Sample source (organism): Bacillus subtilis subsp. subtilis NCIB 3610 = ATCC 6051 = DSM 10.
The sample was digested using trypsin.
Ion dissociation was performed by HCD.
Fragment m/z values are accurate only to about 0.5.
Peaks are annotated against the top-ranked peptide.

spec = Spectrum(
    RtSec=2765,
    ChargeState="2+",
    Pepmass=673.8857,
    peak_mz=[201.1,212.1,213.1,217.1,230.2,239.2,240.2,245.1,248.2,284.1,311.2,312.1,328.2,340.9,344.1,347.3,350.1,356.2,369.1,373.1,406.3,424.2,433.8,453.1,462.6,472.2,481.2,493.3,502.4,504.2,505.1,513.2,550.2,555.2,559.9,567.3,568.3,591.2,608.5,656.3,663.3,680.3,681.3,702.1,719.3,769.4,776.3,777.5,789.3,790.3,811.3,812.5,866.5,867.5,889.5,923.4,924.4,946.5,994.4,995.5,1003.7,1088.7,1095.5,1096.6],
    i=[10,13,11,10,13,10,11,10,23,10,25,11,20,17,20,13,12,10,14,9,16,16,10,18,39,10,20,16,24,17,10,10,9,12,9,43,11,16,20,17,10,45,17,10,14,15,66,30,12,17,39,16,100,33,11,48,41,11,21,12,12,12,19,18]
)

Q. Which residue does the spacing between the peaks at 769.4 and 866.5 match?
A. Peak-to-peak difference 97.1; matches proline (P), residue mass 97.1.

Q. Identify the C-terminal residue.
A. R, arginine.

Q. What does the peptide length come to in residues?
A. 12 residues long.

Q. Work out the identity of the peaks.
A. 866.5 = y8, 567.3 = y5-H2O, 867.5 = y8 iso1, 502.4 = y9(2+), 344.1 = b3, 608.5 = y11(2+), 481.2 = b4, 453.1 = a4, 656.3 = y6, 769.4 = y7, 1003.7 = y9, 946.5 = b9, 568.3 = y5-H2O iso1, 433.8 = y8(2+), 472.2 = y4, 201.1 = a2, 559.9 = y10(2+), 550.2 = a5

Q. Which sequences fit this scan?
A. MPDHPLALALIR
Est. probability: 0.99

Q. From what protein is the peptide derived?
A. Threonylcarbamoyl-AMP synthase (ywlC, P39153), residues 128 to 139.

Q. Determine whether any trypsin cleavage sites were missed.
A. No missed sites.

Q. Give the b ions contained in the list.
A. b3, b4 and b9.